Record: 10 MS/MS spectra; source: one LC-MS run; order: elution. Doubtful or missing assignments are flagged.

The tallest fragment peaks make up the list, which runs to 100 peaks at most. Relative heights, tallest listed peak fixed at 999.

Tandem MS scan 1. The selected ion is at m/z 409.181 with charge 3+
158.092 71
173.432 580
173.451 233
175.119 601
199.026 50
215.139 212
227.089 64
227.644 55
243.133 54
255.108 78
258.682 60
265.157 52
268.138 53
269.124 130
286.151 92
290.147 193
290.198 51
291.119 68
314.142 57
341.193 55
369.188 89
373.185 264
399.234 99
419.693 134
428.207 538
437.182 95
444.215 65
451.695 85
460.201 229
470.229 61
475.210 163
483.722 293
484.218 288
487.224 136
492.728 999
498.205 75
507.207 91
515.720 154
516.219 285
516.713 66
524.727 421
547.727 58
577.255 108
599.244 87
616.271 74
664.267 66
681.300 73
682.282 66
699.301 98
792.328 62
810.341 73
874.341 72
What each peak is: 158.092: y1-NH3, 175.119: y1, 215.139: a2, 243.133: b2, 290.147: y2, 373.185: y3-CH4SO, 399.234: b3, 437.182: y3, 487.224: y4-CH4SO, 547.727: y8-H2O 2+, 616.271: y5-CH4SO
Assignment: LERM(+15.99)ENM(+15.99)DR
Posterior probability: 0.98
Bonds covered: 5 of 8
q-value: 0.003
Source protein: Polyribonucleotide nucleotidyltransferase (pnp, Q18BI4)
Protein's organism: Clostridioides difficile

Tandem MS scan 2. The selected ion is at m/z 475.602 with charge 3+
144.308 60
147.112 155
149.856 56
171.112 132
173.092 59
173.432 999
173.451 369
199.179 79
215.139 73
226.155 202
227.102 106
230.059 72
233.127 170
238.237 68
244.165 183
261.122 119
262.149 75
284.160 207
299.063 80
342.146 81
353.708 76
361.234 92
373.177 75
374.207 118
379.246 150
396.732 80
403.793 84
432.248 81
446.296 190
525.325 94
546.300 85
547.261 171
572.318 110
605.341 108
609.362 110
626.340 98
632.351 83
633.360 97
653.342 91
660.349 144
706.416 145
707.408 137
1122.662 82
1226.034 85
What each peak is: 147.112: y1, 215.139: y4-NH3 2+, 353.708: y6 2+, 361.234: b3-H2O, 379.246: b3, 446.296: y4, 605.341: b5, 609.362: y5, 706.416: y6
Assignment: KHIPENPYISVK
Posterior probability: 0.99
Bonds covered: 6 of 11
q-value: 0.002
Source protein: Flagella glycosylation methyltransferase domain protein (CD630_02430, Q18CY1)
Protein's organism: Clostridioides difficile

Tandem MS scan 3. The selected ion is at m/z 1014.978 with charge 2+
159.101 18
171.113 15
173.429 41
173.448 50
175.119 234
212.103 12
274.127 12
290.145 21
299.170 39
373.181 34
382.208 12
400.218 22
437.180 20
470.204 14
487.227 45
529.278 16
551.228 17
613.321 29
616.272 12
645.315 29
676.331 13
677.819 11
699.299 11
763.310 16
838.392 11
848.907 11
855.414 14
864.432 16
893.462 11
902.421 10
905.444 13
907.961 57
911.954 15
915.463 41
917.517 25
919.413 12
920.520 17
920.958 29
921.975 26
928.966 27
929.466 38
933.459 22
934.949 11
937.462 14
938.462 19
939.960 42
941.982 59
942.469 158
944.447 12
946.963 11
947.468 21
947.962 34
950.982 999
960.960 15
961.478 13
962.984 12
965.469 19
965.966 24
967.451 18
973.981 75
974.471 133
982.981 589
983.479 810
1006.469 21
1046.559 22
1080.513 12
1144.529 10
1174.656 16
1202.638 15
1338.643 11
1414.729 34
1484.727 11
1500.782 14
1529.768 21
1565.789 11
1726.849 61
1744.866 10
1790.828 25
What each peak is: 171.113: b2, 175.119: y1, 290.145: y2, 299.170: b3, 373.181: y3-CH4SO, 382.208: b4-H2O, 400.218: b4, 437.180: y3, 487.227: y4-CH4SO, 529.278: b5-H2O, 551.228: y4, 616.272: y5-CH4SO, 676.331: b6, 917.517: b8, 919.413: b15-NH3 2+, 982.981: parent-CH4SO 2+, 983.479: parent-CH4SO 2+ isotope, 1006.469: parent-NH3 2+, 1046.559: b9, 1174.656: a10, 1202.638: b10, 1414.729: b12-CH4SO, 1790.828: b15-CH4SO
Assignment: AVQTFEKLERM(+15.99)ENM(+15.99)DR
Posterior probability: 0.90
Bonds covered: 11 of 15
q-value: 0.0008
Source protein: Polyribonucleotide nucleotidyltransferase (pnp, Q18BI4)
Protein's organism: Clostridioides difficile

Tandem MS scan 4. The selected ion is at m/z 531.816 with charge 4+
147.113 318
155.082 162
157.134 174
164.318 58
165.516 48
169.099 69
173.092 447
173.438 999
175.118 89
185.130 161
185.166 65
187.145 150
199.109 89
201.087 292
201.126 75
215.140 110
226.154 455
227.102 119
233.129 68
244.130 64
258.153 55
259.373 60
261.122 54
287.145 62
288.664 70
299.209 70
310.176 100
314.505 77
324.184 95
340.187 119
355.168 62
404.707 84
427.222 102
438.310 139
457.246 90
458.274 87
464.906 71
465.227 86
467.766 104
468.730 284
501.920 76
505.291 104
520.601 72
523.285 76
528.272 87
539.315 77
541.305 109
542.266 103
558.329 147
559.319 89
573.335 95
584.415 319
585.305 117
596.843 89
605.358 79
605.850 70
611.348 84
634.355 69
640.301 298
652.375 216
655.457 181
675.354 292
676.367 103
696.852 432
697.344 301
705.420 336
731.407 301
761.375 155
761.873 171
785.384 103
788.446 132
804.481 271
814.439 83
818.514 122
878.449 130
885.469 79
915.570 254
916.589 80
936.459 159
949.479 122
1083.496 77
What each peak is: 147.113: y1, 505.291: b9 2+, 541.305: b5-NH3, 558.329: b5, 584.415: y5, 596.843: b11-NH3 2+, 655.457: y6, 818.514: y7, 915.570: y8
Assignment: KTISQPKPELSPYAPKIVK
Posterior probability: 0.90
Bonds covered: 7 of 18
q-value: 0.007
Source protein: Polyribonucleotide nucleotidyltransferase (pnp, Q18BI4)
Protein's organism: Clostridioides difficile
Probable co-eluting peptide: IAM(+15.99)GTLEVGR/2 at m/z 531.78, with 175.118: y1, 185.130: b2, 573.335: y5, 731.407: y7, 878.449: y8, 949.479: y9

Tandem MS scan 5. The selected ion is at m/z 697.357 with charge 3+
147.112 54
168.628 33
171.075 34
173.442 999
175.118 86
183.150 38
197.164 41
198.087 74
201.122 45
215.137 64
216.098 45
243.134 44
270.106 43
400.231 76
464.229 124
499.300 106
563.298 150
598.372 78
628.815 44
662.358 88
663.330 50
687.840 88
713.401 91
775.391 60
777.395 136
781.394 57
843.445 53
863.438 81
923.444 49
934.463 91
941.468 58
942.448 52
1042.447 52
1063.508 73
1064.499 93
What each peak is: 175.118: y1, 400.231: y4-CH4SO, 464.229: y4, 499.300: y5-CH4SO, 563.298: y5, 662.358: y6, 777.395: y7, 843.445: b8, 941.468: b9-NH3
Assignment: QKIDATVSDLNQDVVAM(+15.99)AR
Posterior probability: 0.90
Bonds covered: 6 of 18
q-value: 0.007
Source protein: UvrABC system protein C (uvrC, Q180Q8)
Protein's organism: Clostridioides difficile

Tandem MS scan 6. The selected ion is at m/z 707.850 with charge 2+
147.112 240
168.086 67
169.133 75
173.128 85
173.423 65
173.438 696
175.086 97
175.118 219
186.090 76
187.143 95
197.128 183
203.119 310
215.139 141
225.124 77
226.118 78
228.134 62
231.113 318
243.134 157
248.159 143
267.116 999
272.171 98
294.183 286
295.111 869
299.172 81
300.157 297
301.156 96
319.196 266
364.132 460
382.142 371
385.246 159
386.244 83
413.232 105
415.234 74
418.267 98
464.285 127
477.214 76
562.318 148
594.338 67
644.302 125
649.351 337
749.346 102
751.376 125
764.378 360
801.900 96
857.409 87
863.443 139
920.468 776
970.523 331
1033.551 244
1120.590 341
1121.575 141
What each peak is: 147.112: y1, 231.113: b2-CH4SO, 248.159: y2, 267.116: a2, 295.111: b2, 319.196: y3, 364.132: b3-H2O, 382.142: b3, 418.267: y4, 477.214: b4-H2O, 562.318: y6, 649.351: y7, 764.378: y8, 863.443: y9, 920.468: y10, 1033.551: y11, 1120.590: y12
Assignment: M(+15.99)FSIGVDSGSVATK
Posterior probability: 0.99
Bonds covered: 11 of 13
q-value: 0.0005
Source protein: CoA enzyme activase (CD630_17500, Q186V6)
Protein's organism: Clostridioides difficile

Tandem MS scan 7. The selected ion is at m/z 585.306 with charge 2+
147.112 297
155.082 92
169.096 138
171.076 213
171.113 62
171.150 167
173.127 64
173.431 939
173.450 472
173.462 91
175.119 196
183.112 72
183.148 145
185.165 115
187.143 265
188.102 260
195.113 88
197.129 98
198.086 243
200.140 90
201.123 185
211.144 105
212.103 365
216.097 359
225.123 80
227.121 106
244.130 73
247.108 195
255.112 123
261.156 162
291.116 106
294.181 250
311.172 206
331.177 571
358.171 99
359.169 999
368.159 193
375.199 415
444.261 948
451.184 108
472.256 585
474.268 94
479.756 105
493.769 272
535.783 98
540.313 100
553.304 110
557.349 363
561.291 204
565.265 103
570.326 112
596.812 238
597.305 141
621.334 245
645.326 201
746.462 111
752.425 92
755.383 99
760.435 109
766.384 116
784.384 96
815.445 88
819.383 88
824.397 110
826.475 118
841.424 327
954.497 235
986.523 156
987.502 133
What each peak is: 147.112: y1, 188.102: a2, 198.086: b2-H2O, 216.097: b2, 244.130: y2-NH3, 261.156: y2, 311.172: y5 2+, 358.171: y3-NH3, 368.159: int(GYF), 375.199: y3, 474.268: y4, 621.334: y5, 784.384: y6, 824.397: y7-NH3, 841.424: y7, 954.497: y8
Assignment: NTLGYFVNNK
Posterior probability: 0.90
Bonds covered: 8 of 9
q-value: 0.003
Source protein: Cell wall protein cwp22 (cwp22, Q183E7)
Protein's organism: Clostridioides difficile

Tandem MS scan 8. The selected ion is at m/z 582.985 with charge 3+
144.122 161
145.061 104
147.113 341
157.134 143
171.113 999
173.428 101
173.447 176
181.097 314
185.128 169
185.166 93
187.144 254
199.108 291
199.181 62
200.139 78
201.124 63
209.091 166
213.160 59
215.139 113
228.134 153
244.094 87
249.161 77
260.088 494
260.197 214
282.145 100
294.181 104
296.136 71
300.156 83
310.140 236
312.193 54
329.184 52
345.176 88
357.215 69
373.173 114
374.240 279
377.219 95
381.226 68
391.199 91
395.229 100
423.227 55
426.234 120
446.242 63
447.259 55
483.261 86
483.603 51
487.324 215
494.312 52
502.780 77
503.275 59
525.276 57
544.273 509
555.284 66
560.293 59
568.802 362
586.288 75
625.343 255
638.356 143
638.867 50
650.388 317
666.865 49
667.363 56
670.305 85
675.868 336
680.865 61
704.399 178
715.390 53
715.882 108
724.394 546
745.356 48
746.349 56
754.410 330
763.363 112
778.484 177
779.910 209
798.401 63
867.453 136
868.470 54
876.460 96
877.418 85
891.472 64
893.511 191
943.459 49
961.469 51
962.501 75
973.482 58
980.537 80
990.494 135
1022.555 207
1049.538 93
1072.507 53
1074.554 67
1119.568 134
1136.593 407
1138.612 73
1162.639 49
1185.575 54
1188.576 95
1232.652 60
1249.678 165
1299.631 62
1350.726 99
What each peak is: 147.113: y1, 171.113: b2, 181.097: int(PT-H2O), 187.144: int(TL-CO), 199.108: int(PT), 200.139: int(LN-CO), 215.139: int(TL), 228.134: int(LN), 244.094: int(NE), 260.197: y2, 282.145: b3-H2O, 294.181: int(PTL-H2O), 300.156: b3, 312.193: int(PTL), 329.184: int(TLN), 357.215: y3-NH3, 373.173: int(EDK), 374.240: y3, 391.199: int(YLN), 426.234: int(PTLN), 447.259: y7 2+, 487.324: y4, 560.293: y9-NH3 2+, 568.802: y9 2+, 625.343: y10 2+, 650.388: y5, 666.865: y11-H2O 2+, 667.363: y11-H2O 2+ isotope, 670.305: int(PTLNED), 675.868: y11 2+, 715.390: y12-H2O 2+, 715.882: y12-NH3 2+, 724.394: y12 2+, 778.484: y6, 779.910: y13-H2O 2+, 893.511: y7, 1022.555: y8, 1119.568: y9-NH3, 1136.593: y9, 1232.652: y10-NH3, 1249.678: y10, 1350.726: y11
Assignment: GIEPTLNEDKYLNIK
Posterior probability: 0.90
Bonds covered: 13 of 14
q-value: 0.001
Source protein: Endonuclease MutS2 (mutS2, Q189Q3)
Protein's organism: Clostridioides difficile

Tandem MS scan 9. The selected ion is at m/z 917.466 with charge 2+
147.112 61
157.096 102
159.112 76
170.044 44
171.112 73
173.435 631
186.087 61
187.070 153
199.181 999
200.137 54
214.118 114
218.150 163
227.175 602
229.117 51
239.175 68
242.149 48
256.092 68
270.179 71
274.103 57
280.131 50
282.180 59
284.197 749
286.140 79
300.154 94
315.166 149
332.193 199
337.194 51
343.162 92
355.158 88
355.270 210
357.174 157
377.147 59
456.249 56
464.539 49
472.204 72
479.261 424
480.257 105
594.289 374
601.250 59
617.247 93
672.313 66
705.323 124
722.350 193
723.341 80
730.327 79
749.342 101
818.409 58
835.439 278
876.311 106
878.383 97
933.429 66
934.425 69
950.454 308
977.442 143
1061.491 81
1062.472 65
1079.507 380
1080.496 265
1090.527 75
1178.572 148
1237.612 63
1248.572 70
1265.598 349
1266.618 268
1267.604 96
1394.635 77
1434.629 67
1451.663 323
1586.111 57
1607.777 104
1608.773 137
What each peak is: 147.112: y1, 157.096: int(GV), 171.112: int(IG), 186.087: int(NA), 187.070: int(GE), 199.181: a2, 214.118: int(GVG), 218.150: y2, 227.175: b2, 229.117: int(VE), 242.149: int(LQ), 256.092: int(GES-H2O), 270.179: int(IGV), 274.103: int(GES), 284.197: b3, 286.140: int(VGE), 315.166: y3-NH3, 332.193: y3, 343.162: int(GVGE), 357.174: int(DLQ), 377.147: int(DFN), 472.204: int(DLQD), 479.261: y4, 594.289: y5, 705.323: y6-NH3, 722.350: y6, 818.409: y7-NH3, 835.439: y7, 933.429: y8-NH3, 934.425: y8-NH3 isotope, 950.454: y8, 1061.491: y9-H2O, 1062.472: y9-NH3, 1079.507: y9, 1178.572: y10, 1248.572: y11-NH3, 1265.598: y11, 1394.635: y12, 1434.629: y13-NH3, 1451.663: y13
Assignment: LIGVGESVEDLQDFNAK
Posterior probability: 0.99
Bonds covered: 15 of 16
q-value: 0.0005
Source protein: Signal recognition particle receptor FtsY (ftsY, Q18BB1)
Protein's organism: Clostridioides difficile

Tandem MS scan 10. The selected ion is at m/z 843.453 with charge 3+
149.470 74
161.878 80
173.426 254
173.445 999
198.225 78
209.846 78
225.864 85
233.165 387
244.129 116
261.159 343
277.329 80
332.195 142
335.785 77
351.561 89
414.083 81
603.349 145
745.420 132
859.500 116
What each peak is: 233.165: a2, 244.129: y2-NH3, 261.159: b2, 332.195: b3, 603.349: y6, 745.420: y8
Assignment: IFATYSQEQVDKIFLAASLAANK
Posterior probability: 0.60

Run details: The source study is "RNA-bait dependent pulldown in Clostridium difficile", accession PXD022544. The sample was taken from Clostridioides difficile 630. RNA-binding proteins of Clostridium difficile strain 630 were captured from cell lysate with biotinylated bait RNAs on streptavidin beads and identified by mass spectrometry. Peptides were generated by digestion with trypsin. Mass spectrometer Orbitrap Fusion, fragmentation HCD.